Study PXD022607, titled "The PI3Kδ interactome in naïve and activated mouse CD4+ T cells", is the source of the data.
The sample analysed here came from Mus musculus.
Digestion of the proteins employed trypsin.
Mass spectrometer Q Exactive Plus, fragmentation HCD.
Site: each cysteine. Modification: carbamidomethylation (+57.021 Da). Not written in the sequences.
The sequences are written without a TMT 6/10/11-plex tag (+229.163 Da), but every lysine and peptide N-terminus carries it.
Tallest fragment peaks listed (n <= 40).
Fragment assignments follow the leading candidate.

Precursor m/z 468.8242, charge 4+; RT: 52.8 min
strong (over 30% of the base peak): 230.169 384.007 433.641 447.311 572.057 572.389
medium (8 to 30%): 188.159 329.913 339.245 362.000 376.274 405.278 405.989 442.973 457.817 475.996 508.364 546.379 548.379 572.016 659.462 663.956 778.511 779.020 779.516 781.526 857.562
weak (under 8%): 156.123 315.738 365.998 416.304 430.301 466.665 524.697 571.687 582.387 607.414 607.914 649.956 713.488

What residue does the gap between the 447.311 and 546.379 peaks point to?
Spacing 99.068 -> valine (V), residue mass 99.068.

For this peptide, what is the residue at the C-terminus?
Lysine, written K.

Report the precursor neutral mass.
1871.268 Da; that is (m/z − 1.00728) times 4.

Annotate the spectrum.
{"376.274": "y1 +K", "447.311": "y2 +A", "546.379": "y3 +V", "659.462": "y4 +L", "857.562": "y6 +PT", "607.914": "y7++ +K", "524.697": "y8+++ +K", "508.364": "b3++ +AKK", "339.245": "b3+++", "607.414": "b5++ +PT", "405.278": "b5+++", "663.956": "b6++ +L", "442.973": "b6+++", "713.488": "b7++ +V", "475.996": "b7+++", "548.379": "b4-NH3++", "230.169": "cleaved tag"}

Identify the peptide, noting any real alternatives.
AKKPTLVAK
Match confidence: confident, 99%
Other contenders: none in contention

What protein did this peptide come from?
Elongation factor 1-delta (Eef1d, P57776), residues 187 to 195.

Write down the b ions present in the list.
b3, b5, b6 and b7.

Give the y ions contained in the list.
y1, y2, y3, y4, y6, y7 and y8.

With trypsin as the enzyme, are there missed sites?
Missed cleavage count: 1; located after K2.